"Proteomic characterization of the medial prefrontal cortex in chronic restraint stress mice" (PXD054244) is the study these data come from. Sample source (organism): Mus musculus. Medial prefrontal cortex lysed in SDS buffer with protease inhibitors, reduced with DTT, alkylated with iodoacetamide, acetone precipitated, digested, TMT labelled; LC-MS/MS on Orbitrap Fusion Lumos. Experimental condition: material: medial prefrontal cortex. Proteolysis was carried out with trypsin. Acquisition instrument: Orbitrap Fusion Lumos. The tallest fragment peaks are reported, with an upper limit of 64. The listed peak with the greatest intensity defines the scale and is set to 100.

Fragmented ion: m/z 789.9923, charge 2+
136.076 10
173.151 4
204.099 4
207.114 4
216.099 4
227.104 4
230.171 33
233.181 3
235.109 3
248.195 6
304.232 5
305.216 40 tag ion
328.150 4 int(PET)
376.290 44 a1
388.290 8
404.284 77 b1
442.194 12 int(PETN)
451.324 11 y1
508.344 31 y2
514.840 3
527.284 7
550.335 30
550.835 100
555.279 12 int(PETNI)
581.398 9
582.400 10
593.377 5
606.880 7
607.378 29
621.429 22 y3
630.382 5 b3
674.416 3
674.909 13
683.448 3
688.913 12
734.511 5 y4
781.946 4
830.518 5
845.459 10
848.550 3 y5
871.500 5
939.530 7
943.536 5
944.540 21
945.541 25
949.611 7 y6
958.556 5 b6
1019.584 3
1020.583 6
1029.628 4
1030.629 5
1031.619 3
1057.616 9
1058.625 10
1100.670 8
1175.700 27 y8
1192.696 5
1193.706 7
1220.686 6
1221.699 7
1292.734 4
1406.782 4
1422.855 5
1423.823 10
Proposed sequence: [+304.2071]-VPETNILGK[+304.2071] (prob. 0.99)
PTMs: a TMTpro tag on the N-terminus and a TMTpro tag on K9
Calculated mass: 1577.9638 Da
Error: +4.0 ppm
Matched intensity: 38%
Bond coverage: 7 of 8
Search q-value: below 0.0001
Protein: Short/branched chain specific acyl-CoA dehydrogenase, mitochondrial (Acadsb, Q9DBL1)
Precursor neutral mass: 1577.970 Da